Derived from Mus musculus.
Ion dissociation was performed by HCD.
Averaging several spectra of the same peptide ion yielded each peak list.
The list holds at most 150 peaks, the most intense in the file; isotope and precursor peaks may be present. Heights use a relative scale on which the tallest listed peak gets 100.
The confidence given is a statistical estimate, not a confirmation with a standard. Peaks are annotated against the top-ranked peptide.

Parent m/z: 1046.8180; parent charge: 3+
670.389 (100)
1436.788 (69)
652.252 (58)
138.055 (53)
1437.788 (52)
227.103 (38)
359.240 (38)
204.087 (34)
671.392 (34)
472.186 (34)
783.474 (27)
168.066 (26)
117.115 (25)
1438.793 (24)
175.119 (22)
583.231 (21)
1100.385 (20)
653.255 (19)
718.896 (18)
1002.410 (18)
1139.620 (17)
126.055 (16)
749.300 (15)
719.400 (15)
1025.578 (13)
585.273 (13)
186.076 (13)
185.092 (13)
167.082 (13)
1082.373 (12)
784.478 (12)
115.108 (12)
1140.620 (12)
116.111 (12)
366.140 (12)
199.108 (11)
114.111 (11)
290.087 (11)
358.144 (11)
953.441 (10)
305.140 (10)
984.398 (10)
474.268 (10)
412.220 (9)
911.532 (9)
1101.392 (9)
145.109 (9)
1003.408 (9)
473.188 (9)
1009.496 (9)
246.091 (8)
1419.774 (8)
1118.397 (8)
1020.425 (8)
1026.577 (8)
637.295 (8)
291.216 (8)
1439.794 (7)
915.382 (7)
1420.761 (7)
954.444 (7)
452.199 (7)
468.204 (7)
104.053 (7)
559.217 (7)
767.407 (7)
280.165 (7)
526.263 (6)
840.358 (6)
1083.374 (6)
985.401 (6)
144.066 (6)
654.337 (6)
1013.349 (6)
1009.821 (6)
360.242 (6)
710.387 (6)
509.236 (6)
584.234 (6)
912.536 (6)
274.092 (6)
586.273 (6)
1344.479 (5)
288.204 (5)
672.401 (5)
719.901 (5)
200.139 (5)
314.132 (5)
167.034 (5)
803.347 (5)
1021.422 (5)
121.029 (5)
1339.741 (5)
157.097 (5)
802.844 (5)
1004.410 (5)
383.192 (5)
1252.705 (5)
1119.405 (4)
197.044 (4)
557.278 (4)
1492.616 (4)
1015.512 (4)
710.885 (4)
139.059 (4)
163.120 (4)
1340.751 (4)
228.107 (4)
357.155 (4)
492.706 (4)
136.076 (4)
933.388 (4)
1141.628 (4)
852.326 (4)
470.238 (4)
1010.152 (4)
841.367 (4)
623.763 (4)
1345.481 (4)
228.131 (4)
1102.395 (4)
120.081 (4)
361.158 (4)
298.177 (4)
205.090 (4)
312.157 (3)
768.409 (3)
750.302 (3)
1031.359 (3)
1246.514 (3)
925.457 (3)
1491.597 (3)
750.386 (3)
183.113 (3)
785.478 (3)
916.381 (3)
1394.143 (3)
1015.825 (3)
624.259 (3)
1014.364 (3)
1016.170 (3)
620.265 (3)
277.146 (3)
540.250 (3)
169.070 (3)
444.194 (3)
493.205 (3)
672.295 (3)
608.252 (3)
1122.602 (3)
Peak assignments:
175.119  y1
288.204  y2
359.240  y3
474.268  y4
670.389  y6
783.474  y7
911.532  y8
1025.578  y9
1139.620  y10
1252.705  y11
1339.741  y12
1436.788  y13
718.896  y13++
305.140  b1
468.204  b2
583.231  b3
1031.359  b7
1118.397  b8
1122.602  y10-NH3
710.387  y13-NH3++
652.252  b4-H3PO4
749.300  b5-H3PO4
933.388  b7-H3PO4
1013.349  b7-H2O
1020.425  b8-H3PO4
1100.385  b8-H2O
1246.514  b10-H3PO4
1491.597  b12-H3PO4
277.146  a1
157.097  int. PS-CO
167.082  int. PS-H2O
185.092  int. PS
199.108  int. PE-CO
200.139  int. NI-CO
227.103  int. PE
228.131  int. NI
246.091  int. MN
280.165  int. IPS-H2O
298.177  int. IPS
312.157  int. PVD
314.132  int. SPE
357.155  int. NNQ
358.144  int. PEM
383.192  int. PVDA
412.220  int. NIPS
470.238  int. LNNQ
472.186  int. PEMN
526.263  int. PSLNN
585.273  int. PEMNI
104.053  M immonium
136.076  Y immonium
145.109  whole tag
114.111  reporter
115.108  reporter
116.111  reporter
117.115  reporter
228.107  int. PE 13C
360.242  y3 13C
473.188  int. PEMN 13C
584.234  b3 13C
586.273  int. PEMNI 13C
653.255  b4-H3PO4 13C
671.392  y6 13C
672.401  y6 13C2
710.885  y13-NH3++ 13C
719.400  y13++ 13C
719.901  y13++ 13C2
750.302  b5-H3PO4 13C
784.478  y7 13C
785.478  y7 13C2
912.536  y8 13C
1014.364  b7-H2O 13C
1021.422  b8-H3PO4 13C
1026.577  y9 13C
1101.392  b8-H2O 13C
1102.395  b8-H2O 13C2
1119.405  b8 13C
1140.620  y10 13C
1141.628  y10 13C2
1340.751  y12 13C
1437.788  y13 13C
1438.793  y13 13C2
1439.794  y13 13C3
1492.616  b12-H3PO4 13C
Putative peptide: (itraq4)-C(cam)YDS(ph)PPSSPEMNIPSLNNQLPVDAIR (prob. 0.99)
Modifications: an iTRAQ 4-plex tag on the N-terminus, carbamidomethylation on C1 and phosphorylation on S4
Molecular formula: C128[13C]3H209N35[15N]O47PS2
Explained intensity: 69%
Bonds covered: 17 of 25
Protein: Protein PALS2 (Pals2, Q9JLB0)
Residues: 103-128